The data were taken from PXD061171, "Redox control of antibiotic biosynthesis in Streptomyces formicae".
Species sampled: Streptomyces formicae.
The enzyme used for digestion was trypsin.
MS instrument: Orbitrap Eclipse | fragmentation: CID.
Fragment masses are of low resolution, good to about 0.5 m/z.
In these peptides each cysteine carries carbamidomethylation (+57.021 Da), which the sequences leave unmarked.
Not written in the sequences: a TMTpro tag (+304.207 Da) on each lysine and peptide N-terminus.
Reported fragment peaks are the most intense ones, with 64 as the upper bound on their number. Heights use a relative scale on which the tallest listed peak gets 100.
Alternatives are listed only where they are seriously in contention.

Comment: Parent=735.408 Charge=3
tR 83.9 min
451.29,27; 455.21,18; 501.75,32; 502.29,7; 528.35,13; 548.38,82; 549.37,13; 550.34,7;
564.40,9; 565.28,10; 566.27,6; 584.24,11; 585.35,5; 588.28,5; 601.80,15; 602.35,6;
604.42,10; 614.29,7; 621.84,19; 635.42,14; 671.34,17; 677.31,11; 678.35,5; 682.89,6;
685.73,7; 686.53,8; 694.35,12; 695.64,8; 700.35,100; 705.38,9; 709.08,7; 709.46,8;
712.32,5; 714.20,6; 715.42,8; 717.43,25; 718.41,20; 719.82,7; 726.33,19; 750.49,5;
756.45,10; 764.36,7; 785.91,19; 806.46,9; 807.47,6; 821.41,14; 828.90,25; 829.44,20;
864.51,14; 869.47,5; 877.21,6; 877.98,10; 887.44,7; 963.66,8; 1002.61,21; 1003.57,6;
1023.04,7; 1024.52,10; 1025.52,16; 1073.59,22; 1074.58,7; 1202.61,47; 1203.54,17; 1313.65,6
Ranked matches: {"GELPWSVEPVEEPK": 0.99}
Modifications: only the fixed ones
Formula: C89[13C]14H160N18[15N]4O30
Theoretical neutral mass: 2203.2022 Da
Explained intensity: 52%
Bond coverage: 7 of 13
Neutral mass: 2203.202 Da
Order taken from the database: G1-L3, P4-V7, P9-V10
Annotation: y1 = 451.29 | y6^2 = 501.75 | b7-H2O^2 = 528.35 | y2 = 548.38 | y2 iso1 = 549.37 | b8^2 = 601.80 | b3 = 604.42 | y3 = 677.31 | y3 iso1 = 678.35 | b10^2 = 700.35 | b11^2 = 764.36 | y4 = 806.46 | y4 iso1 = 807.47 | b12^2 = 828.90 | b5-H2O = 869.47 | y6 = 1002.61 | y6 iso1 = 1003.57 | b7 = 1073.59 | b7 iso1 = 1074.58 | b8 = 1202.61 | b8 iso1 = 1203.54